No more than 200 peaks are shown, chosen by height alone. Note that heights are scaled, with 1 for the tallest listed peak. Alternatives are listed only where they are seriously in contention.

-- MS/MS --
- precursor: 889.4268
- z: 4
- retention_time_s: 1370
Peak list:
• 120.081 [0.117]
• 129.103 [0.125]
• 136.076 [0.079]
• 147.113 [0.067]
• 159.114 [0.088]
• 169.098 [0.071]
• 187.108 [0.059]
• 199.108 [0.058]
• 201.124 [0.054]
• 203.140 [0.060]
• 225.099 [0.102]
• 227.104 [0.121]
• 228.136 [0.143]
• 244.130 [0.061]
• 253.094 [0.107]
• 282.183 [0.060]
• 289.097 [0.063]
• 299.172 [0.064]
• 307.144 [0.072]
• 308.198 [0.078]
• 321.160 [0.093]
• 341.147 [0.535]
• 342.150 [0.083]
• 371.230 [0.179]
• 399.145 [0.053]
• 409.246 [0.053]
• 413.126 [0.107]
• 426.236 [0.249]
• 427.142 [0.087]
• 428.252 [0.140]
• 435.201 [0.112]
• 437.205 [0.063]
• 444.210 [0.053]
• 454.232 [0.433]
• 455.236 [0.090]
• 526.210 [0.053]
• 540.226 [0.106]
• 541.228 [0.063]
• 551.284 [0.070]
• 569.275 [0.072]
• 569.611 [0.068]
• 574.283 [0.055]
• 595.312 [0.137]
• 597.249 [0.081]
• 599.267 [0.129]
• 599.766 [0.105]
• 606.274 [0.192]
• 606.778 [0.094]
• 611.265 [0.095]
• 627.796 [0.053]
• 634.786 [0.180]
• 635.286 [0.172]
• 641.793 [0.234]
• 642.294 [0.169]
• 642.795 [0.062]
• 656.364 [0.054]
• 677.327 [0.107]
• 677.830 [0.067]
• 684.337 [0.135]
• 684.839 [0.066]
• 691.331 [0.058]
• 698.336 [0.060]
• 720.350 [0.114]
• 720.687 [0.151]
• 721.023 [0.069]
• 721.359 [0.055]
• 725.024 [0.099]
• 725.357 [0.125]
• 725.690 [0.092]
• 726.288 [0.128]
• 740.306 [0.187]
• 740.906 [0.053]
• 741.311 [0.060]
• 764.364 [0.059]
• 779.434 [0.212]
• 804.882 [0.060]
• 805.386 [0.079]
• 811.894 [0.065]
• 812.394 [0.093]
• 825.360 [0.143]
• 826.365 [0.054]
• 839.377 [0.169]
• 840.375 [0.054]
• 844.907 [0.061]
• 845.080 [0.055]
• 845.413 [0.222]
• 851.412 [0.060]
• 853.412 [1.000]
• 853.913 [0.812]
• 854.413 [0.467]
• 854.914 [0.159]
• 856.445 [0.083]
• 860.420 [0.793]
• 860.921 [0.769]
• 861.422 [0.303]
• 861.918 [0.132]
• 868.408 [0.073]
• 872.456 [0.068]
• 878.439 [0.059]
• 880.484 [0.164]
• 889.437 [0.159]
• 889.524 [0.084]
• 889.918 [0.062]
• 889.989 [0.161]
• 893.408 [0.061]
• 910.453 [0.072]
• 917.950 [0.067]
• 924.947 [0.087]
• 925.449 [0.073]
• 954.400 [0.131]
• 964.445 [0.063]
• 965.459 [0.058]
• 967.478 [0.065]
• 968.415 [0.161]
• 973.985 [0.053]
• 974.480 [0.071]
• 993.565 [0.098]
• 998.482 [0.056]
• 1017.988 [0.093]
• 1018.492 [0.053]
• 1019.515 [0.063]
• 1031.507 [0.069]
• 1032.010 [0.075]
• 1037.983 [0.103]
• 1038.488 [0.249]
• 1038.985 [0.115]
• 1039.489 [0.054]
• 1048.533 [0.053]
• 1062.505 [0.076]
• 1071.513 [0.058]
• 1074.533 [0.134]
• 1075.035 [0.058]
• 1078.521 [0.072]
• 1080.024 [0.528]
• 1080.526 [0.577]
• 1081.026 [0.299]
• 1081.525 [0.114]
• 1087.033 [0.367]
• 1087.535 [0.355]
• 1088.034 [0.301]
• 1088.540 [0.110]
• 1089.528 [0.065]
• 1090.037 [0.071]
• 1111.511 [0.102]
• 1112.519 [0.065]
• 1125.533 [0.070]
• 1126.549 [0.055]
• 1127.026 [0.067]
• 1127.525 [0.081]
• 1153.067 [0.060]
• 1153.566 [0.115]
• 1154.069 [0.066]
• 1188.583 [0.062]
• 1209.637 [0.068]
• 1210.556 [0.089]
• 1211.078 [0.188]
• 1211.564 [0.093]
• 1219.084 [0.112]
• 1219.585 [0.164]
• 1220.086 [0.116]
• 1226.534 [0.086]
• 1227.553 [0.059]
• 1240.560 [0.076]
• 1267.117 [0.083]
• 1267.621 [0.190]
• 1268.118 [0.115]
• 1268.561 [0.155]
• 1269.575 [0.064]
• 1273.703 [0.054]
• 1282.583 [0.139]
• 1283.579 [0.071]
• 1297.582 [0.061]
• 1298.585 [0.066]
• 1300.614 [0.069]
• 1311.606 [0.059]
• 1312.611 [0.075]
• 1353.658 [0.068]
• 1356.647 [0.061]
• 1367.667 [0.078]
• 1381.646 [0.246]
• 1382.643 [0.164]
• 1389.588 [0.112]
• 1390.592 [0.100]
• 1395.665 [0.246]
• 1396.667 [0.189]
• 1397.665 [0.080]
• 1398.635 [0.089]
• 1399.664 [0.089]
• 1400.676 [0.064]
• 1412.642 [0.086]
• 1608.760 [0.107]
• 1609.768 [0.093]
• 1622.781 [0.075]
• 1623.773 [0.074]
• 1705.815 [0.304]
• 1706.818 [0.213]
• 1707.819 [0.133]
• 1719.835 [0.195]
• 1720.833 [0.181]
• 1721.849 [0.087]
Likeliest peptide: SHC[Carbamidomethyl]IAE[Carbamidomethyl]VDKDAVPENLPPLTADFAEDKEVC[Carbamidomethyl]K
Confidence: less likely, 10%
Alternatives: SHC[Carbamidomethyl]IAEVD[Carbamidomethyl]KDAVPENLPPLTADFAEDKEVC[Carbamidomethyl]K (less likely, 10%); SHC[Carbamidomethyl]IAEVDKD[Carbamidomethyl]AVPENLPPLTADFAEDKEVC[Carbamidomethyl]K (less likely, 10%); SHC[Carbamidomethyl]IAEVDK[Carbamidomethyl]DAVPENLPPLTADFAEDKEVC[Carbamidomethyl]K (less likely, 5%); something unlisted (more likely than not, 65%)
The doubt is over which residue is modified.
Precursor neutral mass: 3553.678 Da
Assignments (first sequence):
ion	m/z
immonium F	120.081
y1-H2O	129.103
y1	147.113
b2	225.099
y2	307.144
b18+++	677.327
y19+++	725.024
y19+++ M+1	725.357
y19+++ M+2	725.690
y14++	811.894
y14++ M+1	812.394
y15-H2O++	851.412
y15++	860.420
y15++ M+1	860.921
y15++ M+2	861.422
y15++ M+3	861.918
y17++	973.985
y17++ M+1	974.480
y19-NH3++	1078.521
y19++	1087.033
y19++ M+1	1087.535
y19++ M+2	1088.034
y19++ M+3	1088.540
y9	1125.533
y10	1240.560
y11	1311.606
y11 M+1	1312.611
y12	1412.642
y14	1622.781
y14 M+1	1623.773
y15	1719.835
y15 M+1	1720.833
y15 M+2	1721.849

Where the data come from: Protease used: trypsin. Spectra from Orbitrap Fusion Lumos, fragmentation method HCD.